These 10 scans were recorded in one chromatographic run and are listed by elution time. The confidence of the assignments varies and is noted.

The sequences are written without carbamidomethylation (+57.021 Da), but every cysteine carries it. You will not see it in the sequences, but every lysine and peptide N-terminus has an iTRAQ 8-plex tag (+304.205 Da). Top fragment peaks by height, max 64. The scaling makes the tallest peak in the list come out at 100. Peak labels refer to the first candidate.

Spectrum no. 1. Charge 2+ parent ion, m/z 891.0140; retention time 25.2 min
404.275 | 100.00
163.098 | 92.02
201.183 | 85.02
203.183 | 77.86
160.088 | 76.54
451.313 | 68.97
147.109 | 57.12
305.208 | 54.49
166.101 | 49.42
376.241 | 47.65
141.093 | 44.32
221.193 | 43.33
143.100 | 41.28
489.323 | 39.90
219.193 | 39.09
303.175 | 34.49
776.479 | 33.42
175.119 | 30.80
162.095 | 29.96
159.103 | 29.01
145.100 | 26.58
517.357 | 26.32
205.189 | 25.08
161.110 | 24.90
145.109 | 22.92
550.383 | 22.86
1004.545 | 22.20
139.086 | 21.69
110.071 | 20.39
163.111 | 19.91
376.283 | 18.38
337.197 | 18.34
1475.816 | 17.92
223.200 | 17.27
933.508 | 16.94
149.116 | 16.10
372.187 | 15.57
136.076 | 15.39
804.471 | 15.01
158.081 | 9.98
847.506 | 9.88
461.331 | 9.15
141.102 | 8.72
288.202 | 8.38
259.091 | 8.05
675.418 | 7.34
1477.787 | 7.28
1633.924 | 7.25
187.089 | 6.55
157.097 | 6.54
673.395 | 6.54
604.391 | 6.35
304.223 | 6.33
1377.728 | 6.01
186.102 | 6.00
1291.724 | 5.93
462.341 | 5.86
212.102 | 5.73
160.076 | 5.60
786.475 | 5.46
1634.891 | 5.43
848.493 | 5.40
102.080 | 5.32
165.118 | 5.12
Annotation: {"y1 +K": 451.313, "y2 +V": 550.383, "y4 +PE": 776.479, "y5 +A": 847.506, "b1 +V": 404.275, "b2 +I": 517.357, "b3 +S": 604.391, "b4 +A": 675.418, "b5 +E": 804.471, "b6 +E": 933.508, "b7 +A": 1004.545, "a1": 376.283, "cleaved tag": 305.208}
Best candidate: VISAEEAPEVK with an M+1 precursor, confident, 99%
Share of listed intensity explained: 25% | Backbone bonds with an ion: 9 of 10 | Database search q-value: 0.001 | Protein match: Sulfite reductase [ferredoxin] (sir, B0JW71) | Residues the ladder does not order: P8-E9

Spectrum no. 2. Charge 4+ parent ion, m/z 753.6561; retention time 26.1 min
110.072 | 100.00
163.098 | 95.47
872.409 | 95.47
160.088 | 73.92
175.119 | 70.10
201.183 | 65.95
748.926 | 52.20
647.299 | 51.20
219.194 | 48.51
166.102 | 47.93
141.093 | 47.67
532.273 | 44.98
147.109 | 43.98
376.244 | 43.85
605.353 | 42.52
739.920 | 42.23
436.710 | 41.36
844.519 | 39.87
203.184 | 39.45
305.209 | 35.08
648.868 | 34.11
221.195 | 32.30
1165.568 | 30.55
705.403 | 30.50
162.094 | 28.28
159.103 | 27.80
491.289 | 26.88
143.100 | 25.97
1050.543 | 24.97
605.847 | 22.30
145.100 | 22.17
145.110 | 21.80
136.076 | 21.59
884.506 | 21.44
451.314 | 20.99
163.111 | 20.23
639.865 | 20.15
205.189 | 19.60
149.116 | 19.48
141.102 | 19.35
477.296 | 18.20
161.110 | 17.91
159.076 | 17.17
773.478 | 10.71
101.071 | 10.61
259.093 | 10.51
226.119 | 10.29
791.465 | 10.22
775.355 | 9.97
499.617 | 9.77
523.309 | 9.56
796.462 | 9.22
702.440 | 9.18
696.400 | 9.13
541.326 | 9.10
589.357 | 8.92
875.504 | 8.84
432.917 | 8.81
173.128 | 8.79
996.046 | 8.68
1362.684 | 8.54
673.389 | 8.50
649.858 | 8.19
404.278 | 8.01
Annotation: {"y1 +R": 175.119, "y4 +EVE": 532.273, "y5 +N(deam)": 647.299, "y6 +Q": 775.355, "y7 +P": 872.409, "y7 2+": 436.710, "b5 2+": 541.326, "b6 2+ +Q": 605.353, "b7 2+ +S": 648.868, "b8 2+ +I": 705.403, "b9 2+ +S": 748.926, "b12 2+ +ITG": 884.506, "b7-H2O 2+": 639.865, "b8-H2O 2+": 696.400, "b9-H2O 2+": 739.920, "b10-H2O 2+": 796.462, "b12-H2O 2+": 875.504, "imm(Q)": 101.071}
Best candidate: GTGKEQSISITGASTLPQN(deam)EVER, confident, 98%
Share of listed intensity explained: 32% | Backbone bonds with an ion: 11 of 22 | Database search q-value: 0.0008 | Protein match: Chaperone protein DnaK (dnaK, B0JTZ6) | Residues the ladder does not order: G1-E5, I10-G12, A13-L16, E20-E22

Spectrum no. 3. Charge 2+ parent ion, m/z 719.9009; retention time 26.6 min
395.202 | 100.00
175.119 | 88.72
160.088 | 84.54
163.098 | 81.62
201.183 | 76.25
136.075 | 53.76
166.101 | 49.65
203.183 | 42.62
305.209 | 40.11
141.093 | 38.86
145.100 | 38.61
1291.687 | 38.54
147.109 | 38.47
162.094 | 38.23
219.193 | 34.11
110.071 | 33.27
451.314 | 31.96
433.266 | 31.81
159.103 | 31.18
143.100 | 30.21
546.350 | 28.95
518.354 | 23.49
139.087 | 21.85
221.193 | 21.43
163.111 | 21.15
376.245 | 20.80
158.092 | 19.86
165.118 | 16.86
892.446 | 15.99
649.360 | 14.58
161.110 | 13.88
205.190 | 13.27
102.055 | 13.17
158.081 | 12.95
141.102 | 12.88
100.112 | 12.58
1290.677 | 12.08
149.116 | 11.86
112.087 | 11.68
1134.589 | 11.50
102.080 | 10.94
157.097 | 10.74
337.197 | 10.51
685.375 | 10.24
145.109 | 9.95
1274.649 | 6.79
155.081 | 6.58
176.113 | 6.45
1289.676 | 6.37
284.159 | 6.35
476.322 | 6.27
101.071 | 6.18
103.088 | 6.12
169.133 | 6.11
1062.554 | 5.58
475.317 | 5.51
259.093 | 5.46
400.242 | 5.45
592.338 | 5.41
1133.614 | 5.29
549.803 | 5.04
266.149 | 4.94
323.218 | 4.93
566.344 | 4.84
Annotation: {"y1 +R": 175.119, "y3 +GY": 395.202, "y8": 892.446, "y10 +GI": 1062.554, "b1 +A": 376.245, "b2 +G": 433.266, "b3 +I": 546.350, "y1-NH3": 158.092, "a3": 518.354, "int(PVS-H2O)": 266.149, "int(PVS)": 284.159, "imm(R-NH3)": 112.087, "imm(Y)": 136.075, "cleaved tag": 305.209}
Best candidate: AGIPVSVDGYR with an M+1 precursor, confident, 98%
Share of listed intensity explained: 30% | Backbone bonds with an ion: 5 of 10 | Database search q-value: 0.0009 | Protein match: acetyl-CoA C-acetyltransferase (phaA, B0JWU1) | Residues the ladder does not order: P4-D8, G9-Y10

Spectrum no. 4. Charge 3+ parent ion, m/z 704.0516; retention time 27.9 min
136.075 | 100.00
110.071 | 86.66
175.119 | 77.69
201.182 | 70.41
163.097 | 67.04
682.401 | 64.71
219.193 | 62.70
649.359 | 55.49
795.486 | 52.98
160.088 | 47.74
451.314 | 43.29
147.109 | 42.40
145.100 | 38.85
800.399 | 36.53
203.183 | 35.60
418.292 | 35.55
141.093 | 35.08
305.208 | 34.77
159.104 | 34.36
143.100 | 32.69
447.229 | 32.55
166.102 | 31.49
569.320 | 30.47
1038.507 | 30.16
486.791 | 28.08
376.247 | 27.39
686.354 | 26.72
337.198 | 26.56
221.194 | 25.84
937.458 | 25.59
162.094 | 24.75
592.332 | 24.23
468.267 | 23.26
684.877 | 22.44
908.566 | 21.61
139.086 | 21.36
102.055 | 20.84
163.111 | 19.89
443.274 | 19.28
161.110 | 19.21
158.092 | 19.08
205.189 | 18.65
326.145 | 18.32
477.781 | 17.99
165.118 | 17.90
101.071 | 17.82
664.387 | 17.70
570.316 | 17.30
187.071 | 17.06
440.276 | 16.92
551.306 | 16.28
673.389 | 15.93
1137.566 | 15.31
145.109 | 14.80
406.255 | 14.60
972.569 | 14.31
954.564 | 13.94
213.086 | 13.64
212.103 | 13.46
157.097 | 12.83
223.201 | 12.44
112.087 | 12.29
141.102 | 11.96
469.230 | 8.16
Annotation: {"y1 +R": 175.119, "b1 +Y": 468.267, "b2 +T": 569.320, "b3 +I": 682.401, "b4 +I": 795.486, "b5 +I": 908.566, "y1-NH3": 158.092, "y6-CH4SO": 686.354, "y7-CH4SO": 800.399, "y8-CH4SO": 937.458, "y10-CH4SO": 1137.566, "b2-H2O": 551.306, "b3-H2O": 664.387, "a1": 440.276, "imm(Q)": 101.071, "imm(H)": 110.071, "imm(R-NH3)": 112.087, "imm(Y)": 136.075, "cleaved tag": 305.208}
Best candidate: YTIIIVTHNM(ox)QQATR with an M+1 precursor, leaning, 65%

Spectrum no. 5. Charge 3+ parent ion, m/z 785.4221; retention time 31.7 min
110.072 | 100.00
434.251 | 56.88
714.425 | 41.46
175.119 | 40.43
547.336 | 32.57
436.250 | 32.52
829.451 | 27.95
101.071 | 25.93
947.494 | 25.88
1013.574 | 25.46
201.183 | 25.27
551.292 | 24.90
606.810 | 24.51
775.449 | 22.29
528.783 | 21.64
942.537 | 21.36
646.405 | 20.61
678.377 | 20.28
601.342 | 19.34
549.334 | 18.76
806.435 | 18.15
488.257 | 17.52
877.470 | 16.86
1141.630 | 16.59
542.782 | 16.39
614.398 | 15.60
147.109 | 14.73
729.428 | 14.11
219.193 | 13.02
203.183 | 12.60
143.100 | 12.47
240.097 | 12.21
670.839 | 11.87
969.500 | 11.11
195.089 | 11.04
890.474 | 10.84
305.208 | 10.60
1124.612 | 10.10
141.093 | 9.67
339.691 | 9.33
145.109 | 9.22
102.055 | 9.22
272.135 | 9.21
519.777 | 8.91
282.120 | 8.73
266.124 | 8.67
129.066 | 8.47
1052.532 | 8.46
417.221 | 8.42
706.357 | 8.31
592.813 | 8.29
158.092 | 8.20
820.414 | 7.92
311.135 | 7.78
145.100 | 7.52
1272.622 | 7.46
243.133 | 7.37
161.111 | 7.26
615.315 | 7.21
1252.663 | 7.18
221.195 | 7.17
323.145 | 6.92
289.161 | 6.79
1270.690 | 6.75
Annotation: {"y1 +R": 175.119, "y2 +N": 289.161, "y3 +Q": 417.221, "y4 +A": 488.257, "y5 +L": 601.342, "y6 +I": 714.425, "y7 +D": 829.451, "y8 +L": 942.537, "y9 +A": 1013.574, "y10 +Q": 1141.630, "b1 +E": 434.251, "b2 +I": 547.336, "b3 +V": 646.405, "b4 +E": 775.449, "b5 +N(deam)": 890.474, "b6 +G": 947.494, "b7 2+ +H": 542.782, "b8 2+ +Q": 606.810, "b9 2+ +Q": 670.839, "b10 2+ +A": 706.357, "b12 2+ +LD": 820.414, "y1-NH3": 158.092, "y2-NH3": 272.135, "y10-NH3": 1124.612, "y11-NH3": 1252.663, "int(GH)": 195.089, "int(HQ)": 266.124, "int(GHQ)": 323.145, "imm(Q)": 101.071, "imm(E)": 102.055, "imm(H)": 110.072}
Best candidate: EIVEN(deam)GHQQALDILAQNR with an M+1 precursor, fairly confident, 90%
Share of listed intensity explained: 61% | Backbone bonds with an ion: 17 of 17 | Protein match: ATP-dependent zinc metalloprotease FtsH (ftsH, B0JL29) | Residues the ladder does not order: none

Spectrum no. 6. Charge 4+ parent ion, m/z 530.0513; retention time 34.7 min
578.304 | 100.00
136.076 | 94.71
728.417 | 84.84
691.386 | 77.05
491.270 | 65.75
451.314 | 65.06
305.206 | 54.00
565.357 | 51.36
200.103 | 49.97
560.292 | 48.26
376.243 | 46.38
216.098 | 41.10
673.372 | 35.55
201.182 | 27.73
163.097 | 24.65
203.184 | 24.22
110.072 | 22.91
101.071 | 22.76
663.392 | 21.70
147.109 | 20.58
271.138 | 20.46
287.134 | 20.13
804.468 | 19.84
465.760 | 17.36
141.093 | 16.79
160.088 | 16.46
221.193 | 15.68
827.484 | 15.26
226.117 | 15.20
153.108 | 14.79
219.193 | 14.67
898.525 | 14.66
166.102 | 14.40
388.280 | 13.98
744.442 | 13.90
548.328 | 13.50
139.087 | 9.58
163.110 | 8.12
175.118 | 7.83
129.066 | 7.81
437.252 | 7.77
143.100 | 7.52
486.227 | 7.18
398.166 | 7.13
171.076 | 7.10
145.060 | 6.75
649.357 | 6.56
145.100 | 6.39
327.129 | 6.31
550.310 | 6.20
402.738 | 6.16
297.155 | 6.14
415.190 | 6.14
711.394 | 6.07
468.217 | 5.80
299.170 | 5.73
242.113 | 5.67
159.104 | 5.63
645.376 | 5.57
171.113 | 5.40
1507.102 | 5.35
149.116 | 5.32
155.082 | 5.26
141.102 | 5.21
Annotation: {"y1 +K": 451.314, "y2 +N": 565.357, "y3 +Y": 728.417, "y4 +V": 827.484, "y5 +A": 898.525, "b1 +A": 376.243, "b2 +N(deam)": 491.270, "b3 +S": 578.304, "b4 +L": 691.386, "b5 +I": 804.468, "y2-NH3": 548.328, "y3-NH3": 711.394, "b3-H2O": 560.292, "b4-H2O": 673.372, "a3": 550.310, "a4": 663.392, "int(GA)": 129.066, "int(SG)": 145.060, "int(AV)": 171.113, "int(AQ)": 200.103, "int(SGA)": 216.098, "int(AAQ)": 271.138, "int(SGAA)": 287.134, "int(QAV)": 299.170, "imm(Q)": 101.071, "imm(Y)": 136.076}
Best candidate: AN(deam)SLISGAAQAVYNK with an M+1 precursor, fairly confident, 90%
Share of listed intensity explained: 67% | Backbone bonds with an ion: 10 of 14 | Protein match: Phycocyanin alpha subunit (cpcA1, B0JHB6) | Residues the ladder does not order: S6-Q10

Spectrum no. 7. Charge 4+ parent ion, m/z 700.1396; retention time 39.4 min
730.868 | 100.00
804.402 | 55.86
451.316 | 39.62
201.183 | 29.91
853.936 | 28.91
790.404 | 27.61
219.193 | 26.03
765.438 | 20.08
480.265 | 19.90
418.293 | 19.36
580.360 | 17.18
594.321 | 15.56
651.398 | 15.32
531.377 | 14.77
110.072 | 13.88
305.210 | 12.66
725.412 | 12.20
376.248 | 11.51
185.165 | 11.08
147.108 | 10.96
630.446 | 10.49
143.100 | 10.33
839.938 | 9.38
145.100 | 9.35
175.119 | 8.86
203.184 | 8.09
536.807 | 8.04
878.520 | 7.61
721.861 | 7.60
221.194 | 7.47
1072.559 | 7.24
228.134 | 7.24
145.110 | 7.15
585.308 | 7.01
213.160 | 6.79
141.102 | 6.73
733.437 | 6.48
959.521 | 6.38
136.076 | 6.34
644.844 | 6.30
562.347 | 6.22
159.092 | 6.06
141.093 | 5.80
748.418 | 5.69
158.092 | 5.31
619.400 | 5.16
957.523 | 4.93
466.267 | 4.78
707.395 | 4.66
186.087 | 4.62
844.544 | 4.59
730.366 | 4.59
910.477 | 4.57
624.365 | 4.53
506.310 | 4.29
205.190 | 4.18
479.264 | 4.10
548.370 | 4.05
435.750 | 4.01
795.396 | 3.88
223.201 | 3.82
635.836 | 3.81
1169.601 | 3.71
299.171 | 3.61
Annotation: {"y1 +K": 451.316, "y2 +E": 580.360, "y3 +A": 651.398, "y4 +N": 765.438, "y5 +I": 878.520, "b1 +A": 376.248, "b3 +TF": 624.365, "b4 +T": 725.412, "b6 +PH": 959.521, "b6 2+": 480.265, "b7 2+ +L": 536.807, "b8 2+ +D": 594.321, "b9 2+ +T": 644.844, "b11 2+ +GD": 730.868, "b12 2+ +F": 804.402, "b13 2+ +V": 853.936, "b14 2+ +I": 910.477, "y2-H2O": 562.347, "y4-NH3": 748.418, "b4-H2O": 707.395, "b9-H2O 2+": 635.836, "b11-H2O 2+": 721.861, "b12-H2O 2+": 795.396, "int(NA-CO)": 158.092, "int(VI-CO)": 185.165, "int(NA)": 186.087, "int(VI)": 213.160, "int(IN)": 228.134, "int(INA)": 299.171, "imm(H)": 110.072, "cleaved tag": 305.210}
Best candidate: ATFTPHLDTGDFVIVINAEK with an M+1 precursor, confident, 99%
Share of listed intensity explained: 61% | Backbone bonds with an ion: 16 of 19 | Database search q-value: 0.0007 | Protein match: Large ribosomal subunit protein uL13 (rplM, B0JY35) | Residues the ladder does not order: T2-F3, P5-H6, G10-D11

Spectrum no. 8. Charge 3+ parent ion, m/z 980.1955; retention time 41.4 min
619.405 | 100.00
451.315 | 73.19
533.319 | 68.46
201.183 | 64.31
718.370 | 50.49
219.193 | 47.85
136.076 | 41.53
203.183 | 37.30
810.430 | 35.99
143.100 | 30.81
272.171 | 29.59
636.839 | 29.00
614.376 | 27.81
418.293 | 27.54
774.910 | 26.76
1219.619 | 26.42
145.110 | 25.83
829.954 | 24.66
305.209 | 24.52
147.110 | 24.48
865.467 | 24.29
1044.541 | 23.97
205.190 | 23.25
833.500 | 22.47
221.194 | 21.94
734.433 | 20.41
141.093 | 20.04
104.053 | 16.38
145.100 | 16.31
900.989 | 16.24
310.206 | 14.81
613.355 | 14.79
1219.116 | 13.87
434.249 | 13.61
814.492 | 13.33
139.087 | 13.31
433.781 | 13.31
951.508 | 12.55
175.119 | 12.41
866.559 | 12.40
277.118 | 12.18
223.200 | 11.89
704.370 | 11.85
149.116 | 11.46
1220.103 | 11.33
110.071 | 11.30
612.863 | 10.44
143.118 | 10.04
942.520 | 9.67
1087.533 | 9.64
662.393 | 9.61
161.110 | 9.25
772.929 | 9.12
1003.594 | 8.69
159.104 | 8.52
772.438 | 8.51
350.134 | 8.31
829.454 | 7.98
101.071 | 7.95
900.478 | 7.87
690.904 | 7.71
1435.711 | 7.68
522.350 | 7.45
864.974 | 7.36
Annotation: {"y1 +K": 451.315, "y2 +Y": 614.376, "y4 +SL": 814.492, "b1 +I": 418.293, "b2 +D": 533.319, "b8 2+": 636.839, "b9 +Y": 1435.711, "b9 2+": 718.370, "b10 2+ +I": 774.910, "b11 2+ +A": 810.430, "imm(Q)": 101.071, "imm(Y)": 136.076, "cleaved tag": 305.209}
Best candidate: IDPDRIEEYIAVGGYQSLYK with an M+1 precursor, leaning, 80%; else IDPDRIEEYIAVGGYQ(deam)SLYK, doubtful, 5%
Protein match: Bidirectional hydrogenase diaphorase subunit (hoxF, B0JFG9)

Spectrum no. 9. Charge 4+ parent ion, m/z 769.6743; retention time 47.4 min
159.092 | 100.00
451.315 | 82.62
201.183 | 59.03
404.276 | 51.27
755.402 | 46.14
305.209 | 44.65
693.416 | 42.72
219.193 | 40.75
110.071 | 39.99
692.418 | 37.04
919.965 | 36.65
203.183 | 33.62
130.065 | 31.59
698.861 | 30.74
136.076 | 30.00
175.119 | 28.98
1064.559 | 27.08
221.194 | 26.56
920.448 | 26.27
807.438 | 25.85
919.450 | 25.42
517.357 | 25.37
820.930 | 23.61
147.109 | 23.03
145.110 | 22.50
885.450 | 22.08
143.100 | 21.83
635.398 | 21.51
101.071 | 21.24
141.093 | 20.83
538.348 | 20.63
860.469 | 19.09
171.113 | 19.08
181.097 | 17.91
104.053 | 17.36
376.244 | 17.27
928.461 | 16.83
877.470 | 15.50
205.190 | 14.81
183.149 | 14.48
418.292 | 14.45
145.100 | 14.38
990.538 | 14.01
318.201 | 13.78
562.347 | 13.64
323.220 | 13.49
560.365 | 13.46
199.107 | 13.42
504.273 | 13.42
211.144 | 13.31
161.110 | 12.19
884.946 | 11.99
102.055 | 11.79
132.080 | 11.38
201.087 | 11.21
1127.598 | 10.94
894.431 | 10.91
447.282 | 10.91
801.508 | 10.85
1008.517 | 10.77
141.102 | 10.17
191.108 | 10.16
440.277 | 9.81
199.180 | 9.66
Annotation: {"y1 +K": 451.315, "y3 +NQ": 693.416, "b1 +A": 376.244, "b2 +A": 447.282, "b3 +L": 560.365, "b6 +MGE": 877.470, "b7 +L": 990.538, "b8 +H": 1127.598, "b11 2+ +GPD": 698.861, "b12 2+ +L": 755.402, "b13 2+ +M": 820.930, "b14 2+ +Q": 884.946, "b15 2+ +S": 928.461, "y2-NH3": 562.347, "b15-H2O 2+": 919.450, "b15-NH3 2+": 919.965, "imm(Q)": 101.071, "imm(E)": 102.055, "imm(M)": 104.053, "imm(H)": 110.071, "imm(W)": 159.092, "cleaved tag": 305.209, "b14 2+ iso1": 885.450}
Best candidate: AALMGELHGPDLMQSWLLLNQK with an M+2 precursor, confident, 99%
Share of listed intensity explained: 44% | Backbone bonds with an ion: 13 of 21 | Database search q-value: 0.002 | Protein match: Glutamate--tRNA ligase (gltX, B0JY53) | Residues the ladder does not order: M4-E6, G9-D11, W16-L19, N20-Q21

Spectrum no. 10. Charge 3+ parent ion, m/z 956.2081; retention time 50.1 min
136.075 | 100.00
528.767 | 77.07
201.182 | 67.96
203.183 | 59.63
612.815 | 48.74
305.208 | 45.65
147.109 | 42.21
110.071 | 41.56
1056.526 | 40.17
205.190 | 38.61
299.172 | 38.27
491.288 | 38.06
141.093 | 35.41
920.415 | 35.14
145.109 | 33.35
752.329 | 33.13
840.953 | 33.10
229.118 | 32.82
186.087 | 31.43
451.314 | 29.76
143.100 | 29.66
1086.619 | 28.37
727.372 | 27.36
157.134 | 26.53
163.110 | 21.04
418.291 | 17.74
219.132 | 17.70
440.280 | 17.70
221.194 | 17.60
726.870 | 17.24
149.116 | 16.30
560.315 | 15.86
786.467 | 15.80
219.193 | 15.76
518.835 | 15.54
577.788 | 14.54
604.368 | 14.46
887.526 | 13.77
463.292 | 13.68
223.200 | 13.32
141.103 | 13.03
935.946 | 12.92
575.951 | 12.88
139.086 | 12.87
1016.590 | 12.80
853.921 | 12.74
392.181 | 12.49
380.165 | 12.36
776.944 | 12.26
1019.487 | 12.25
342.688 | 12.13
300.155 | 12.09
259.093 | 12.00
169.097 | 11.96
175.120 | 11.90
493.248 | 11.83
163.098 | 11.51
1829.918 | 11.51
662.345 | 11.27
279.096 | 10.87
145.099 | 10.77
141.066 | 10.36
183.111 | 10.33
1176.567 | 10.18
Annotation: {"y1 +R": 175.120, "y5": 560.315, "y7 +LI": 786.467, "y8 +T": 887.526, "y10 +AQ": 1086.619, "y17": 1829.918, "b1 +W": 491.288, "b2 +L": 604.368, "b3 2+ +K": 518.835, "b9 2+": 840.953, "a1": 463.292, "cleaved tag": 305.208}
Best candidate: WLKPMSAEEVAQTLITGLNR with an M+1 precursor, fairly confident, 90%
Share of listed intensity explained: 17% | Backbone bonds with an ion: 9 of 19 | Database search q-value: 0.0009 | Protein match: Probable oxidoreductase (MAE_12100, B0JSY8) | Residues the ladder does not order: P4-E9, A11-Q12, T16-N19

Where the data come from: Taxon: Microcystis aeruginosa. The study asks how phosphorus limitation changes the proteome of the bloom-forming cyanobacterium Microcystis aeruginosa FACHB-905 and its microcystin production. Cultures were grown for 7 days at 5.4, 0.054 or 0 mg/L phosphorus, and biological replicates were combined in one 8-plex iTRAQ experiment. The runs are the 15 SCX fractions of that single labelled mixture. Recorded for this sample: strain: FACHB-905; material: cells; medium: BG-11 with varied phosphorus; time: 7 days; mixed conditions: phosphorus 5.4 mg/L (2 replicates), 0.054 mg/L (3 replicates), 0 mg/L (3 replicates); fraction: SCX fraction 10. Proteins were digested with trypsin. The measurements used Q Exactive HF as the mass spectrometer and HCD for fragmentation.